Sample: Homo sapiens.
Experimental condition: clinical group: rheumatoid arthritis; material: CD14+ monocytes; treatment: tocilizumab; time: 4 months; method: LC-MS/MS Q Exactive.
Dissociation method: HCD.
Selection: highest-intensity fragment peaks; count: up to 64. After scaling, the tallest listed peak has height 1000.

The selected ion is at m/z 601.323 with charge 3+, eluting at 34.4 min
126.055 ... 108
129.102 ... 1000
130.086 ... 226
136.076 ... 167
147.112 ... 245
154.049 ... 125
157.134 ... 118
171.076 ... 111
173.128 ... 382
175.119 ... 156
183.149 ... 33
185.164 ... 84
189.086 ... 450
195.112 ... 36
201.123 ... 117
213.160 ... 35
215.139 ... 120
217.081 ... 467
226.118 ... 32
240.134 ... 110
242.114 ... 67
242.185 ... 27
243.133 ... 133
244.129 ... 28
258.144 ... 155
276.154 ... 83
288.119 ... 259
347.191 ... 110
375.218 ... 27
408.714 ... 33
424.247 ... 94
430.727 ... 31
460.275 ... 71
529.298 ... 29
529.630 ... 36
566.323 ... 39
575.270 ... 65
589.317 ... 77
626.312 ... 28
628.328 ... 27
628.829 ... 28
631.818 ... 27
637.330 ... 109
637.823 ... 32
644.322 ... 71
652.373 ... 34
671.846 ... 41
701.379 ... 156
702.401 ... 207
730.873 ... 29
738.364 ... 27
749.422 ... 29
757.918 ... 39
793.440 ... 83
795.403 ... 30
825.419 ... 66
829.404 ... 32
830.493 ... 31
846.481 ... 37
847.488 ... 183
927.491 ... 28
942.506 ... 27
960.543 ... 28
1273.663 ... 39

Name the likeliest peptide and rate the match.
  SEALKDAQEKLELAEK (confidence 99%)

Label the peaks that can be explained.
129.10 is y1-H2O; 130.09 is y1-NH3; 147.11 is y1; 189.09 is a2; 215.14 is int(LE-CO); 217.08 is b2; 242.19 is int(LK); 243.13 is int(LE); 244.13 is int(KD); 258.14 is y2-H2O; 276.15 is y2; 288.12 is b3; 347.19 is y3; 460.28 is y4; 529.30 is b5; 589.32 is y5; 626.31 is b6-H2O; 628.33 is y11-H2O^2; 628.83 is y11-H2O^2 M+1; 637.33 is y11^2; 644.32 is b6; 671.85 is b12^2; 701.38 is y12^2; 702.40 is y6; 757.92 is y13^2; 793.44 is y14^2; 830.49 is y7; 942.51 is y8-NH3; 1273.66 is y11